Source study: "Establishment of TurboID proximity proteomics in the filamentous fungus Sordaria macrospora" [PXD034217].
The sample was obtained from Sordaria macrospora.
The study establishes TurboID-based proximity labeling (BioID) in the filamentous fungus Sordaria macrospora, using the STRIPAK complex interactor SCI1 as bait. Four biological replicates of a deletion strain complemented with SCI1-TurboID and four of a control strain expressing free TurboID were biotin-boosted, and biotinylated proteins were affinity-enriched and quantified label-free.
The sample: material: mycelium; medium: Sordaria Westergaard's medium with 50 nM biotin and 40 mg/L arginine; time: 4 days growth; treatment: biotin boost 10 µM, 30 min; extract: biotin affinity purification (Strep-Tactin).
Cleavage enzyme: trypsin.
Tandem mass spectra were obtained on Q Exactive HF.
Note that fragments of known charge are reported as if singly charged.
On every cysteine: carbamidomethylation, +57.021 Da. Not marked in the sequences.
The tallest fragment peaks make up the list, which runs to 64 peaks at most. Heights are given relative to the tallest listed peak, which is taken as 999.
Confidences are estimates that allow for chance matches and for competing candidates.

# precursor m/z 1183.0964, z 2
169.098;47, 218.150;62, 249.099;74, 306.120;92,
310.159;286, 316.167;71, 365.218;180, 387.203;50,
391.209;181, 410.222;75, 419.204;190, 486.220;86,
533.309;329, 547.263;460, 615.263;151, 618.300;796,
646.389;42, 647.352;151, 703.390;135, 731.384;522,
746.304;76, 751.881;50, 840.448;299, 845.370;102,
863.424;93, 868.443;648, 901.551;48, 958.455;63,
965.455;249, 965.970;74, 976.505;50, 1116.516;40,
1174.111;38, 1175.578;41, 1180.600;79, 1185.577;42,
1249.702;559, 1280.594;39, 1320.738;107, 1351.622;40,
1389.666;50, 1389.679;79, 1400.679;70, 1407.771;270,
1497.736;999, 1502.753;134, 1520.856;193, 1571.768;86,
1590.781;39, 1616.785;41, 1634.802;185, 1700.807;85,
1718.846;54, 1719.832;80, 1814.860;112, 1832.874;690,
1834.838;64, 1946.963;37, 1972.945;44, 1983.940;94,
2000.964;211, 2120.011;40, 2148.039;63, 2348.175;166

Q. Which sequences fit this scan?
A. (pyro)-QHGIQALHPGYGFLSENPAFAK - fairly high

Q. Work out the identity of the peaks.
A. PA internal 169.10, y2 218.15, b2 249.10, b3 306.12, PAF internal 316.17, y3 365.22, PAFA internal 387.20, a4 391.21, b4 419.20, y5 533.31, b5 547.26, b6 618.30, y6 647.35, a7 703.39, b7 731.38, b14++ 751.88, a8 840.45, y8 863.42, b8 868.44, y9 976.51, y11 1180.60, b11 1185.58, b13 1389.67, y13 1400.68, y14 1497.74, b14 1502.75, b15-H2O 1571.77, y15-H2O 1616.79, y15 1634.80, b16-H2O 1700.81, b17-H2O 1814.86, b17 1832.87, y18 1946.96, b19-NH3 1983.94, b19 2000.96, b20 2148.04

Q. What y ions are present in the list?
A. y2, y3, y5, y6, y8, y9, y11, y13, y14, y15 and y18.

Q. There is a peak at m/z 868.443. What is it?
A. Peak at m/z 868.443, assigned b8: the first 8 residues (QHGIQALH), charge 1+.

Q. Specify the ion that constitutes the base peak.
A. m/z 1497.736 = y14; the last 14 residues (PGYGFLSENPAFAK), charge 1+.